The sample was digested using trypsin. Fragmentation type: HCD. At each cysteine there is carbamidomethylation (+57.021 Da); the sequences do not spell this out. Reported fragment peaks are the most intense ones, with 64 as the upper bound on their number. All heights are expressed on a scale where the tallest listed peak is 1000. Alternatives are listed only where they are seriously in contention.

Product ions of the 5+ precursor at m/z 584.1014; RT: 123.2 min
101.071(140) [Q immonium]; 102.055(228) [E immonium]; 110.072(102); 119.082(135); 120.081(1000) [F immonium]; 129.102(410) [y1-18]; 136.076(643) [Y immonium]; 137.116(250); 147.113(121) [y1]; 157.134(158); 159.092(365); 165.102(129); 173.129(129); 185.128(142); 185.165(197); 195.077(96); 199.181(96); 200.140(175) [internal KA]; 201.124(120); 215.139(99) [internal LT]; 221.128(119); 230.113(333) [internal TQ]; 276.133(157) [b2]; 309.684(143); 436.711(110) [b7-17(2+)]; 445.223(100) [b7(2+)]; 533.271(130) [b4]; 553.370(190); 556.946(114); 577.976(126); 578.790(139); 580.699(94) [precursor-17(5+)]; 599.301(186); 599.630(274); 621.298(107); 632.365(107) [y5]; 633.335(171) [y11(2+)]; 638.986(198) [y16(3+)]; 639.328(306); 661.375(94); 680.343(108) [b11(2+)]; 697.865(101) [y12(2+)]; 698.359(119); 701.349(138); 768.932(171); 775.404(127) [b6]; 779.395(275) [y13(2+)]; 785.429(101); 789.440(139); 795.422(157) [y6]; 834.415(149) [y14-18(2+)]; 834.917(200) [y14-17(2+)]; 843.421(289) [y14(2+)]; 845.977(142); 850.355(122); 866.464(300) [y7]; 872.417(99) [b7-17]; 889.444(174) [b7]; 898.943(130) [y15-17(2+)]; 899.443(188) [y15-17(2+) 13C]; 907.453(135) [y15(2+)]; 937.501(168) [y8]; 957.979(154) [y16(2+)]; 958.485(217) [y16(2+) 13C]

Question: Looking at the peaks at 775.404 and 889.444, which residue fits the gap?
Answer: Observed difference: 114.040. Matching residue: asparagine (N). Residue mass: 114.043.

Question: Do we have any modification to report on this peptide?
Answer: Nope.

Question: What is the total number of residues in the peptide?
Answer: Peptide length = 24 residues.

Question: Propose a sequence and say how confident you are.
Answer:
#1 FQKEIENLTQQYEEKAAAYDKLEK (99%)

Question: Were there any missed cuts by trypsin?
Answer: 3 altogether: after K3, K15 and K21.

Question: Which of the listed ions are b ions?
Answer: b2, b4, b6, b7 and b11.

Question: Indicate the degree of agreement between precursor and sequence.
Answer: A theoretical m/z of 584.0983 puts the error at +5.3 ppm.